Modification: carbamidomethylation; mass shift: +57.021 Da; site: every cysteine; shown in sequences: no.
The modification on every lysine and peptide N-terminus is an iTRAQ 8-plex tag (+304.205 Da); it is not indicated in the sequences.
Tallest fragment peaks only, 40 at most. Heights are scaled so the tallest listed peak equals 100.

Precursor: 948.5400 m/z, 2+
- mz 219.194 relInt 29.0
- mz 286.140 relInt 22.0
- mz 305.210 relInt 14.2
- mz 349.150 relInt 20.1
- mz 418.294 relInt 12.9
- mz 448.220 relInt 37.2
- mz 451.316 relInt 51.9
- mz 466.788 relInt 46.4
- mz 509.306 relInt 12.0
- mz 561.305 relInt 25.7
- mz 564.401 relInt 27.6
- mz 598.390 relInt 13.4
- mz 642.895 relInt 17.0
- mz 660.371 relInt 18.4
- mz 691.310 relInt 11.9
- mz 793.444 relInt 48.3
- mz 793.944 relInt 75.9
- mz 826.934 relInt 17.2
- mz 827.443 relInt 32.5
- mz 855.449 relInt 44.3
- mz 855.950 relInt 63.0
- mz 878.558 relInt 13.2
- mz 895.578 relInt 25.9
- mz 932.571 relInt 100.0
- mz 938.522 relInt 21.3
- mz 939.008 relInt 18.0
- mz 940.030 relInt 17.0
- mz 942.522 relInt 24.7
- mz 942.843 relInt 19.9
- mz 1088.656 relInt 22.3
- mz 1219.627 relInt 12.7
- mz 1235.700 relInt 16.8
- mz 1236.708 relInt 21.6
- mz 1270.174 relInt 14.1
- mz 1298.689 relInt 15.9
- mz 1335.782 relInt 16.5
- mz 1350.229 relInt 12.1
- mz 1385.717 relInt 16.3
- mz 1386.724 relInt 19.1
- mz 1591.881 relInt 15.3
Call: LVDYFLQDFK [good, 90%]
Modifications: only the fixed ones
Elemental formula: C77[13C]14H138N18[15N]2O23
Calculated mass: 1895.0654 Da
Protein match: Protein heat shock protein Hsp70 (HSP70A, B7FQ84)
Position in protein: 238-247
Protein's organism: Phaeodactylum tricornutum
Precursor neutral mass: 1895.065 Da
Order not shown by the fragments: V2-F5, L6-D8
Peak labels:
- mz 219.194 relInt 29.0 ion none
- mz 286.140 relInt 22.0 ion none
- mz 305.210 relInt 14.2 ion whole tag
- mz 349.150 relInt 20.1 ion none
- mz 418.294 relInt 12.9 ion b1
- mz 448.220 relInt 37.2 ion none
- mz 451.316 relInt 51.9 ion y1
- mz 466.788 relInt 46.4 ion none
- mz 509.306 relInt 12.0 ion none
- mz 561.305 relInt 25.7 ion none
- mz 564.401 relInt 27.6 ion none
- mz 598.390 relInt 13.4 ion y2
- mz 642.895 relInt 17.0 ion none
- mz 660.371 relInt 18.4 ion none
- mz 691.310 relInt 11.9 ion none
- mz 793.444 relInt 48.3 ion none
- mz 793.944 relInt 75.9 ion none
- mz 826.934 relInt 17.2 ion none
- mz 827.443 relInt 32.5 ion none
- mz 855.449 relInt 44.3 ion none
- mz 855.950 relInt 63.0 ion none
- mz 878.558 relInt 13.2 ion none
- mz 895.578 relInt 25.9 ion none
- mz 932.571 relInt 100.0 ion none
- mz 938.522 relInt 21.3 ion none
- mz 939.008 relInt 18.0 ion none
- mz 940.030 relInt 17.0 ion precursor-NH3++
- mz 942.522 relInt 24.7 ion b5
- mz 942.843 relInt 19.9 ion none
- mz 1088.656 relInt 22.3 ion none
- mz 1219.627 relInt 12.7 ion none
- mz 1235.700 relInt 16.8 ion none
- mz 1236.708 relInt 21.6 ion none
- mz 1270.174 relInt 14.1 ion none
- mz 1298.689 relInt 15.9 ion b8
- mz 1335.782 relInt 16.5 ion none
- mz 1350.229 relInt 12.1 ion none
- mz 1385.717 relInt 16.3 ion none
- mz 1386.724 relInt 19.1 ion none
- mz 1591.881 relInt 15.3 ion none

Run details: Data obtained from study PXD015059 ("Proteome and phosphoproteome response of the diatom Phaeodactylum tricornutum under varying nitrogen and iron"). Organism(s): Phaeodactylum tricornutum. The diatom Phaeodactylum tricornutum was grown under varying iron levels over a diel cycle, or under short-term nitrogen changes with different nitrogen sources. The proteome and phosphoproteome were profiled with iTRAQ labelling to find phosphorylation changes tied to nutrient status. The digest was prepared with trypsin. Acquisition instrument: LTQ Orbitrap Velos.